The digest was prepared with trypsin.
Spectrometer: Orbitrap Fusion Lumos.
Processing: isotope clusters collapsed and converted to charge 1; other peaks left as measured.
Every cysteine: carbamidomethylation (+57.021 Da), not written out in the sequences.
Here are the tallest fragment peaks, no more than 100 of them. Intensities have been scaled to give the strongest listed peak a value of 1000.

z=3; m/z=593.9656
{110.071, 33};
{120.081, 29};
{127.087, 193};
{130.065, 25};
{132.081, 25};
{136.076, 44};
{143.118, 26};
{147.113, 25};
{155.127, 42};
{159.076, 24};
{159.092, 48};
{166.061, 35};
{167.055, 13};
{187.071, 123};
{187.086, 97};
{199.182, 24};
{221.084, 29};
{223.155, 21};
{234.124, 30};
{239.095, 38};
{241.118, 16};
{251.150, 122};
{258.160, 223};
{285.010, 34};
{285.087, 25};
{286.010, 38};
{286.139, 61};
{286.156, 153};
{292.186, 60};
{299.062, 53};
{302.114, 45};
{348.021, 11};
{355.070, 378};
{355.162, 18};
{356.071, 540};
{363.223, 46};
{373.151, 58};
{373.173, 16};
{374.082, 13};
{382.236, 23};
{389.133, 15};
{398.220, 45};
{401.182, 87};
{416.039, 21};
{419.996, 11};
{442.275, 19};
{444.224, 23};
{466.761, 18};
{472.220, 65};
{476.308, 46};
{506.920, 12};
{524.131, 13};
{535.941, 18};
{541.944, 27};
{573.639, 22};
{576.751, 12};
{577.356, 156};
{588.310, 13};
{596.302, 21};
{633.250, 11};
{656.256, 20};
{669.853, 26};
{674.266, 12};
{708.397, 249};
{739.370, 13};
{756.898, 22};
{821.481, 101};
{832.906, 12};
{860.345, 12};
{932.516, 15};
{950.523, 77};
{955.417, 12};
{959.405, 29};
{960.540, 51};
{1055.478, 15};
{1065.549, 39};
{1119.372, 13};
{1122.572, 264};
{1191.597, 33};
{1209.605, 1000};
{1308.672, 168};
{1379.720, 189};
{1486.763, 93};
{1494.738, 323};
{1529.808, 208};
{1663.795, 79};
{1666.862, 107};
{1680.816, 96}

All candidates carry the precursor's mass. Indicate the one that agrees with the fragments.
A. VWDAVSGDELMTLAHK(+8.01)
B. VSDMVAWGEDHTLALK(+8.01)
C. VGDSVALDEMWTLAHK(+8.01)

A; VWDAVSGDELMTLAHK(+8.01). In terms of matched b and y ions, the counts are 19 for A, 2 for B and 6 for C.

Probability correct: 0.99
Annotated peaks:
- Imm-H, 110.071
- y1, 155.127
- DA-CO internal, 159.076
- Imm-W, 159.092
- DA internal, 187.071
- a2, 258.160
- DAV internal, 286.139
- b2, 286.156
- y2, 292.186
- WD internal, 302.114
- y3, 363.223
- WDA internal, 373.151
- DAVS internal, 373.173
- SGDE internal, 389.133
- b3, 401.182
- a4, 444.224
- y8-H2O²⁺, 466.761
- b4, 472.220
- y4, 476.308
- y5, 577.356
- y11-H2O²⁺, 596.302
- y6, 708.397
- y7, 821.481
- y8-H2O, 932.516
- y8, 950.523
- b9, 959.405
- y9, 1065.549
- y10, 1122.572
- y11-H2O, 1191.597
- y11, 1209.605
- y12, 1308.672
- y13, 1379.720
- y14, 1494.738
- y15-NH3, 1663.795
- y15, 1680.816